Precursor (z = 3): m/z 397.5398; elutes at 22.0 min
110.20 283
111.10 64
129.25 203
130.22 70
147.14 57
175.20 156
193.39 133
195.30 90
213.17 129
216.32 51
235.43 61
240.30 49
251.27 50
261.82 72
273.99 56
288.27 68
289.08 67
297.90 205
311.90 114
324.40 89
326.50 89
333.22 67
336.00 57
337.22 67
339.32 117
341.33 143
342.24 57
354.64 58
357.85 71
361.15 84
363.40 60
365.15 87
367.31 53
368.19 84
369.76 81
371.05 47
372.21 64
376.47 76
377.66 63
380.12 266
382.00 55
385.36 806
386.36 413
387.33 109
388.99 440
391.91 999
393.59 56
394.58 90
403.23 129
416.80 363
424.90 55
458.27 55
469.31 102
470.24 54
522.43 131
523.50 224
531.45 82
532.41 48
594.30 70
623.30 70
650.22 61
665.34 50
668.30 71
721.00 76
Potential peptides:
#1 EEQPLATKM[+15.9949]K | possible
#2 QIVEATESWK | unlikely
Another sequence also explains some of the peaks.
Observed mass: 1189.598 Da
Fragment matches (top candidate):
mz,ion
147.14,y(1)
297.90,y(5)++
311.90,y(8)+++
385.36,b(7)++
391.91,prec-H2O+++
403.23,y(7)++
531.45,y(9)++
594.30,y(5)
668.30,b(6)

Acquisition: Organism(s): Mus musculus. The study profiles the retinal proteome of three inherited retinal degeneration mouse models (rd10, RhoP23H/WT and Rpe65 knockout) against age- and sex-matched wild-type mice to find shared disease pathways and drug targets in retinitis pigmentosa. Cohorts were raised at two institutions and measured in three facilities with data-dependent or data-independent acquisition. The runs here are P23H heterozygous retinas from one data-dependent acquisition cohort. Conditions of this sample: material: retina; genotype: RhoP23H/WT heterozygous; health: retinitis pigmentosa model (autosomal dominant). enzyme=trypsin. Fragment spectra were generated by HCD and measured on Orbitrap Fusion Lumos. Fragment masses are of low resolution, good to about 0.5 m/z.